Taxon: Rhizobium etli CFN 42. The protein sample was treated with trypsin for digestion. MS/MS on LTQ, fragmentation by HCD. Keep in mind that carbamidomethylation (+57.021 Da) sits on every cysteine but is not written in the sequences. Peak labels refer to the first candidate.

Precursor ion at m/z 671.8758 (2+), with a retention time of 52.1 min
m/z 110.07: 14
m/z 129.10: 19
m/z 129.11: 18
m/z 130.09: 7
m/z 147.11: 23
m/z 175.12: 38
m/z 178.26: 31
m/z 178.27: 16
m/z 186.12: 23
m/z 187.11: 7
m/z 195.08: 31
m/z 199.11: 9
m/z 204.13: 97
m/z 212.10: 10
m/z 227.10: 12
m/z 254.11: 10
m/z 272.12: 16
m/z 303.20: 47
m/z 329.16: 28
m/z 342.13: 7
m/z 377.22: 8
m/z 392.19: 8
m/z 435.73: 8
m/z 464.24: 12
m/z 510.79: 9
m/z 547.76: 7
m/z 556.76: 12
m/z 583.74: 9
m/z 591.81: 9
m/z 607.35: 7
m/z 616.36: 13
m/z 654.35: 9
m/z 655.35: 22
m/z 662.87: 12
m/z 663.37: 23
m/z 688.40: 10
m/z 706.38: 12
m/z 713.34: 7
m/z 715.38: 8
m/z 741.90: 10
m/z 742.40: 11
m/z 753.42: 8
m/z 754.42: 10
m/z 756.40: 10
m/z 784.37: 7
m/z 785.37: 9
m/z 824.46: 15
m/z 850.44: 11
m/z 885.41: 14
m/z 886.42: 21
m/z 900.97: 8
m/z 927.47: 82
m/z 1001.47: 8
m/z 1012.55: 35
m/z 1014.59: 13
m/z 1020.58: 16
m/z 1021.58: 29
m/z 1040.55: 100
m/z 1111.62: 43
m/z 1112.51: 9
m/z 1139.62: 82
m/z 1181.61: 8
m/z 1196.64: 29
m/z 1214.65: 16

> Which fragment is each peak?
y_1	147.11
y_2	204.13
y_3	303.20
y_8	688.40
y_11	1014.59
b_3	329.16
b_6	655.35
b_7	756.40
b_9^2+	435.73
b_10	927.47
b_10^2+	464.24
b_11	1040.55
b_12	1139.62
b_13	1196.64
y_1-H2O	129.10
y_1-NH3	130.09
y_2-H2O	186.12
y_2-NH3	187.11
a_11	1012.55
a_12	1111.62
p-H2O^2+	662.87

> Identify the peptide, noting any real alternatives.
RGDQVVTGGGLVGK - 99%

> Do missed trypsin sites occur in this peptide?
1 (after R1).

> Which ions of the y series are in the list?
y1, y2, y3, y8 and y11.

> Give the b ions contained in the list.
b3, b6, b7, b9, b10, b11, b12 and b13.